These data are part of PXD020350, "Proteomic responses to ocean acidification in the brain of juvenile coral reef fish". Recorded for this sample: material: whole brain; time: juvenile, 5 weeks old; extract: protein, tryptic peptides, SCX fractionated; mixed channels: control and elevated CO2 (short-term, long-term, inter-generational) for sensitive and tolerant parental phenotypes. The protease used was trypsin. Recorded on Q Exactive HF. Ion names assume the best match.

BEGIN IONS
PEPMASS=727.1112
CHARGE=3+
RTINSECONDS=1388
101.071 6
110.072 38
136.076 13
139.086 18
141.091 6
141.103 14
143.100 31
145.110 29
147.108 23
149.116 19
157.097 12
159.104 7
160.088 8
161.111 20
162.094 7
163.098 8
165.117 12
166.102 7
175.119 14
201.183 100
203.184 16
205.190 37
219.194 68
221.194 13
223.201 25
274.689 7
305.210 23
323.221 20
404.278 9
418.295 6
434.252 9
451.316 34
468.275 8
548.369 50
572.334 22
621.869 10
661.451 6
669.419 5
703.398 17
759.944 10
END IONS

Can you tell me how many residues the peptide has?
Its length is 10 residues.

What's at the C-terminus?
Lysine, i.e. K.

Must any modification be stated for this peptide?
The answer is yes: an iTRAQ 8-plex tag on the N-terminus, an iTRAQ 8-plex tag on K2 and an iTRAQ 8-plex tag on K10.

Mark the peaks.
451.316: y1 +K[+304.2054]
548.369: y2 +P
274.689: y2^2
661.451: y3 +L
468.275: b1 +[+304.2054]-Y
572.334: b4^2 +K[+304.2054]QD
621.869: b5^2 +V
703.398: b6^2 +Y
759.944: b7^2 +L
101.071: immonium Q
136.076: immonium Y
305.210: cleaved tag

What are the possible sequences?
[+304.2054]-YK[+304.2054]QDVYLLPK[+304.2054], 0.99

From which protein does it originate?
Adenosylhomocysteinase like 2 (A0A3Q1H1X3), residues 548 to 557; number of other genes with the same peptide: 4.

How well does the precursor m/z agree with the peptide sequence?
The calculated m/z equals 727.1133; accordingly, the error equals -2.9 ppm.

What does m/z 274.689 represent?
That peak, m/z 274.689, is y2^2: the last 2 residues (PK), charge 2+.

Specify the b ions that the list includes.
b1, b4, b5, b6 and b7.